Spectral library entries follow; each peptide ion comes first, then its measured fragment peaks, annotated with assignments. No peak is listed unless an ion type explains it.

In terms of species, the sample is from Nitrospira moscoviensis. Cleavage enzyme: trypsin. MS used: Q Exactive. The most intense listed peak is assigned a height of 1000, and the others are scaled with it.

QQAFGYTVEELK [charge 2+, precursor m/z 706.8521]
```
#1 101.07;93 "a1+"
#2 102.05;93 "immonium E"
#3 120.08;1000 "immonium F"
#4 129.10;257 "y1-H2O+"
#5 130.09;186 "y1-NH3+"
#6 136.07;163 "immonium Y"
#7 147.11;253 "y1+"
#8 173.13;79 "int(TV-CO)"
#9 201.12;92 "int(TV)"
#10 229.12;51 "int(VE)"
#11 239.11;248 "b2-H2O+"
#12 240.10;771 "b2-NH3+"
#13 257.12;117 "b2+"
#14 259.09;81 "int(EE)"
#15 260.20;253 "y2+"
#16 310.15;135 "b3-H2O+"
#17 311.13;543 "b3-NH3+"
#18 328.16;81 "b3+"
#19 371.23;117 "y3-H2O+"
#20 389.24;87 "y3+"
#21 458.20;71 "b4-NH3+"
#22 500.27;56 "y4-H2O+"
#23 515.22;52 "b5-NH3+"
#24 518.28;156 "y4+"
#25 617.35;114 "y5+"
#26 677.30;65 "b6-H2O+"
#27 697.84;71 "precursor-H2O++"
#28 698.34;76 "precursor-NH3++"
#29 718.39;193 "y6+"
#30 778.34;65 "b7-H2O+"
#31 881.45;69 "y7+"
#32 938.48;275 "y8+"
#33 1006.45;84 "b9-H2O+"
```
Confidence: very high, 99%

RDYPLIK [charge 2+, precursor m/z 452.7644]
```
#1 70.07;462 "immonium P"
#2 84.08;292 "immonium K-NH3"
#3 86.10;1000 "immonium L/I"
#4 101.11;15 "immonium K"
#5 112.09;35 "immonium R-NH3"
#6 129.10;345 "y1-H2O+"
#7 130.09;272 "y1-NH3+"
#8 136.08;64 "immonium Y"
#9 147.11;325 "y1+"
#10 211.14;14 "int(PL)"
#11 242.19;20 "y2-H2O+"
#12 255.11;19 "b2-NH3+"
#13 260.20;64 "y2+"
#14 266.63;40 "b4++"
#15 272.13;69 "b2+"
#16 407.20;17 "a3+"
#17 435.20;224 "b3+"
#18 617.34;158 "a5+"
#19 628.30;17 "b5-NH3+"
#20 645.33;289 "b5+"
#21 730.43;107 "a6+"
#22 758.41;37 "b6+"
```
Confidence: high, 95%

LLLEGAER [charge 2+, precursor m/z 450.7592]
```
#1 84.04;48 "immonium E-H2O"
#2 86.10;1000 "immonium L/I"
#3 101.07;16 "int(GA-CO)"
#4 102.06;36 "immonium E"
#5 112.09;28 "immonium R-NH3"
#6 129.07;17 "int(GA)"
#7 158.09;29 "y1-NH3+"
#8 175.12;123 "y1+"
#9 199.18;340 "a2+"
#10 215.14;46 "int(LE-CO)"
#11 227.17;138 "b2+"
#12 243.13;19 "int(LE)"
#13 287.14;13 "y2-NH3+"
#14 415.19;16 "y4-NH3+"
#15 432.22;134 "y4+"
#16 543.25;20 "y5-H2O+"
#17 561.26;133 "y5+"
#18 674.34;220 "y6+"
#19 787.42;33 "y7+"
```
Confidence: very high, 99%

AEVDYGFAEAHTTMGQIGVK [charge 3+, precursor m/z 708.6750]
```
#1 147.11;266 "y1+"
#2 173.09;896 "a2+"
#3 177.10;101 "int(GF-CO)"
#4 187.11;108 "int(VD-CO)"
#5 201.09;1000 "b2+"
#6 205.10;142 "int(GF)"
#7 209.10;61 "int(AH)"
#8 215.10;101 "int(VD)"
#9 251.10;146 "int(DY-CO)"
#10 276.13;67 "int(GFA)"
#11 279.10;110 "int(DY)"
#12 300.16;57 "b3+"
#13 303.20;230 "y3+"
#14 336.12;148 "int(DYG)"
#15 368.16;59 "int(YGF)"
#16 398.24;188 "int(QIGV)"
#17 416.29;109 "y4+"
#18 536.29;73 "y10++"
#19 601.37;105 "y6+"
#20 732.41;96 "y7+"
#21 773.89;85 "y15++"
#22 833.46;153 "y8+"
#23 855.42;70 "y16++"
#24 934.50;269 "y9+"
#25 1071.55;235 "y10+"
#26 1142.62;102 "y11+"
#27 1271.64;64 "y12+"
```
Confidence: very high, 99%

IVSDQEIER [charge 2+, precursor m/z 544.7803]
```
#1 84.04;11 "immonium E-H2O"
#2 86.10;1000 "immonium L/I"
#3 101.07;24 "immonium Q"
#4 102.05;11 "immonium E"
#5 112.09;13 "immonium R-NH3"
#6 158.09;19 "y1-NH3+"
#7 159.11;15 "int(VS-CO)"
#8 175.07;12 "int(SD-CO)"
#9 175.12;159 "y1+"
#10 185.16;680 "a2+"
#11 187.11;16 "int(VS)"
#12 203.07;15 "int(SD)"
#13 213.16;166 "b2+"
#14 215.14;13 "int(EI-CO)"
#15 243.13;11 "int(EI)"
#16 258.11;15 "int(QE)"
#17 287.13;11 "y2-NH3+"
#18 304.16;32 "y2+"
#19 331.12;14 "int(SDQ)"
#20 373.13;11 "int(DQE)"
#21 400.22;12 "y3-NH3+"
#22 417.24;49 "y3+"
#23 460.17;42 "int(SDQE)"
#24 656.33;28 "y5-H2O+"
#25 657.32;39 "y5-NH3+"
#26 674.34;170 "y5+"
#27 772.34;10 "y6-NH3+"
#28 789.37;45 "y6+"
#29 859.37;16 "y7-NH3+"
#30 876.40;550 "y7+"
#31 975.47;96 "y8+"
```
Confidence: very high, 99%